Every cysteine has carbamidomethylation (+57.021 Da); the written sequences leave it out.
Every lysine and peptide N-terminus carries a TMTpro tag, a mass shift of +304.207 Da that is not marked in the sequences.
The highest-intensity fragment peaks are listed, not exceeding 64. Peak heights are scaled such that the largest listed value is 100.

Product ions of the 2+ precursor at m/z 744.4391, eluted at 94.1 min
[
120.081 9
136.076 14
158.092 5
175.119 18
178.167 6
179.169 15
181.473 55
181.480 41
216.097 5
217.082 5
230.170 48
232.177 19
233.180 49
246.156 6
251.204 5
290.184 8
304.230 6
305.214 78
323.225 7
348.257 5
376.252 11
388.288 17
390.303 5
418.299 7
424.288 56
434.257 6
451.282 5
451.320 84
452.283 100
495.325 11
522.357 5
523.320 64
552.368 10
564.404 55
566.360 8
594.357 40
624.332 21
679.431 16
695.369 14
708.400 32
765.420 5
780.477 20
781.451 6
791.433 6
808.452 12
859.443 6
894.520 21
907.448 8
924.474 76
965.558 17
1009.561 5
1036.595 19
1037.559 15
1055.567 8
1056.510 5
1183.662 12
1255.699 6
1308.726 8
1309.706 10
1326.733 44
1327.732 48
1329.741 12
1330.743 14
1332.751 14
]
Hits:
- FAANTDLK - near certain
PTMs: only the fixed ones
Theoretical neutral mass: 1486.8641 Da
Error: -0.3 ppm
Explained intensity: 55%
Bond coverage: 7 of 7
Protein: ADP-dependent glucokinase (Adpgk, Q8VDL4)
Location: 167-174
Residues whose order the peaks leave open: none
Peak assignments: 451.32 -> y1; 564.40 -> y2; 679.43 -> y3; 780.48 -> y4; 894.52 -> y5; 965.56 -> y6; 1036.60 -> y7; 452.28 -> b1; 523.32 -> b2; 594.36 -> b3; 708.40 -> b4; 924.47 -> b6; 1037.56 -> b7; 791.43 -> b5-H2O; 907.45 -> b6-NH3; 424.29 -> a1; 495.33 -> a2; 566.36 -> a3; 1009.56 -> a7; 216.10 -> internal NT; 217.08 -> internal TD; 120.08 -> immonium F; 305.21 -> intact tag

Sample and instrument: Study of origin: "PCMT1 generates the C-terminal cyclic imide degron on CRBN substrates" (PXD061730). The study covers Homo sapiens and Mus musculus. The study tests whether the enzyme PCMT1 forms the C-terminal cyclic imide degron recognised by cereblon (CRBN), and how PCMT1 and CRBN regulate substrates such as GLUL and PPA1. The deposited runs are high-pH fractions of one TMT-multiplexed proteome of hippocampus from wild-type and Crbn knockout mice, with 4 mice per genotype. Protein digestion was performed with trypsin. Instrument = Orbitrap Eclipse; fragmentation = HCD.